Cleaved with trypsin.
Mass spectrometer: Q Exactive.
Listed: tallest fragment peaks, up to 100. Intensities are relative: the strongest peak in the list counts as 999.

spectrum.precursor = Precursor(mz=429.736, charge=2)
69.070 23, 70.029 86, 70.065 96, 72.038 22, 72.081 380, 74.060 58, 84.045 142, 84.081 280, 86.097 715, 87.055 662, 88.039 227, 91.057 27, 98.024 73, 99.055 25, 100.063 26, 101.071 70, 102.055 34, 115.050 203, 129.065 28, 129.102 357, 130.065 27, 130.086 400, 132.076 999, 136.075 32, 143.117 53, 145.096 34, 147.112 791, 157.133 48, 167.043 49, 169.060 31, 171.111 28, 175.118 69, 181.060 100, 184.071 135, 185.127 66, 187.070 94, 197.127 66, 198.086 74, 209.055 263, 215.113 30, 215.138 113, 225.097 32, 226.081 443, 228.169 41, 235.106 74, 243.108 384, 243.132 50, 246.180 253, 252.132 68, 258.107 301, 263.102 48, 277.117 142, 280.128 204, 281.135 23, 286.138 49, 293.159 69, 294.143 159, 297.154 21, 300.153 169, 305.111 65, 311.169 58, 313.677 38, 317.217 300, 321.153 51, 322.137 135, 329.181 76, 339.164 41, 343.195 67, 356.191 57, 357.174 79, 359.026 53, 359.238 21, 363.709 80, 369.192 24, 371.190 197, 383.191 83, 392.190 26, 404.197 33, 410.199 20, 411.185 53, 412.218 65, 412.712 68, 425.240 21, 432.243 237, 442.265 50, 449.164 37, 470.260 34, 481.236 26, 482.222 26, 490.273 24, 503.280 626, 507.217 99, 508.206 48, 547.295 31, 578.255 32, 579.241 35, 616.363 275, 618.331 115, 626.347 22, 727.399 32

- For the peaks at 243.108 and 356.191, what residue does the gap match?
  The spacing of 113.083 matches leucine or isoleucine (L/I), whose residue mass is 113.084.

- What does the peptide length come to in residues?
  It contains 8 residues.

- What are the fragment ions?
  72.081 (imm(V)), 84.045 (imm(Q-NH3)), 84.081 (imm(K-NH3)), 86.097 (imm(L/I)), 87.055 (a1), 88.039 (imm(D)), 101.071 (imm(Q)), 129.102 (y1-H2O), 130.086 (y1-NH3), 143.117 (internal AV-CO), 147.112 (y1), 157.133 (internal LA-CO), 171.111 (internal AV), 185.127 (internal LA), 187.070 (internal AD), 215.113 (a2), 225.097 (b2-H2O), 226.081 (b2-NH3), 228.169 (y2-H2O), 243.108 (b2), 246.180 (y2), 258.107 (internal ADA), 286.138 (internal DAV), 300.153 (internal LAD), 317.217 (y3), 339.164 (b3-NH3), 356.191 (b3), 357.174 (internal ADAV), 363.709 (y7-H2O 2+), 371.190 (internal LADA), 410.199 (b4-NH3), 432.243 (y4), 503.280 (y5), 616.363 (y6), 727.399 (y7-NH3)

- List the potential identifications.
  NQLADAVK
ID confidence: near certain
Other candidates: none close

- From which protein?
  Chaperonin GroEL (groEL, A0A0K2G9S5), residues 20 to 27.

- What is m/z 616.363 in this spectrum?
  Ion: y6. m/z: 616.363. Corresponds to the last 6 residues (LADAVK), charge 1+.

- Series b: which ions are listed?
  b2 and b3.

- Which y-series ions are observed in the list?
  y1, y2, y3, y4, y5 and y6.